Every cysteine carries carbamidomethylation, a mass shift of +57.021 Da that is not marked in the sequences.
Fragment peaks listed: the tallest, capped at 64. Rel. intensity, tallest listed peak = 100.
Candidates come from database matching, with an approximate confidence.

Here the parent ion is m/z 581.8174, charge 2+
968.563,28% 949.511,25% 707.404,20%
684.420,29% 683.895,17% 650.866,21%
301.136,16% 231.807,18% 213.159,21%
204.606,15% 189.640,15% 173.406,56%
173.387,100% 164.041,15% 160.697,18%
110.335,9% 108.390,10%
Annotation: 684.42 = y5, 968.56 = y7
Match: GHFHPLLWR
Assignment confidence: 90%
Molecular formula: C57H79N17O10
Calculated monoisotopic mass: 1161.6196 Da
Precursor mass error: +0.6 ppm
Share of listed intensity explained: 13%
Species: Ferrimicrobium acidiphilum

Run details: Source organism: Ferrimicrobium acidiphilum DSM 19497. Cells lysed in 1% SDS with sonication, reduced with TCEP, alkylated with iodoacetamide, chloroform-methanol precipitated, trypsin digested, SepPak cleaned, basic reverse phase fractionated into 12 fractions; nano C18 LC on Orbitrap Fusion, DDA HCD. The proteins were cleaved with trypsin. Run on Orbitrap Fusion, fragmented with HCD.